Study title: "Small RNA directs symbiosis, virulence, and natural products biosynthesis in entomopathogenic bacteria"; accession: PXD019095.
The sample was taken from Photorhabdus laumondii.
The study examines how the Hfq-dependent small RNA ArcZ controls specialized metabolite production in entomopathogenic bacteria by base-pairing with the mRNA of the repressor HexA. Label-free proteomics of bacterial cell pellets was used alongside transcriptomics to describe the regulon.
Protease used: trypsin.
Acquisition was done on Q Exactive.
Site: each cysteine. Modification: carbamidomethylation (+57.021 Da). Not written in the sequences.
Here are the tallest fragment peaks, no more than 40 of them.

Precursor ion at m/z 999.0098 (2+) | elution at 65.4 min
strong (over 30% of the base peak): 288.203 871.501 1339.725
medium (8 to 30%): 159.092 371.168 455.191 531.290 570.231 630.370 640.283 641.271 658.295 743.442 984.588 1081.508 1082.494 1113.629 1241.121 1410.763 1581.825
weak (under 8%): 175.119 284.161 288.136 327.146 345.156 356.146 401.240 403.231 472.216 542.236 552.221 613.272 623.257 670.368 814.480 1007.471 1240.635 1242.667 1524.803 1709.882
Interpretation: WTGAGNAPEEIGAIVGADLR
Confidence: high
Competing matches: none close
Modified residues: none
Formula: C87H137N25O29
Calculated mass: 1996.0014 Da
Bonds covered: 16 of 19
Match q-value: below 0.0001
Neutral mass: 1996.005 Da
Order not shown by the fragments: W1-T2, I14-V15, G16-A17
Peak assignments: imm. W = 159.092 | y(1) = 175.119 | b(2) = 288.136 | y(2) = 288.203 | b(3)-H2O = 327.146 | b(3) = 345.156 | int(PEE) = 356.146 | y(3) = 403.231 | y(5) = 531.290 | b(6)-NH3 = 570.231 | b(7)-H2O = 640.283 | b(7)-NH3 = 641.271 | b(7) = 658.295 | y(13)++ = 670.368 | y(7) = 743.442 | y(8) = 814.480 | y(9) = 871.501 | y(10) = 984.588 | y(11) = 1113.629 | y(12) = 1242.667 | y(13) = 1339.725 | y(14) = 1410.763 | y(15) = 1524.803 | y(16) = 1581.825 | y(18) = 1709.882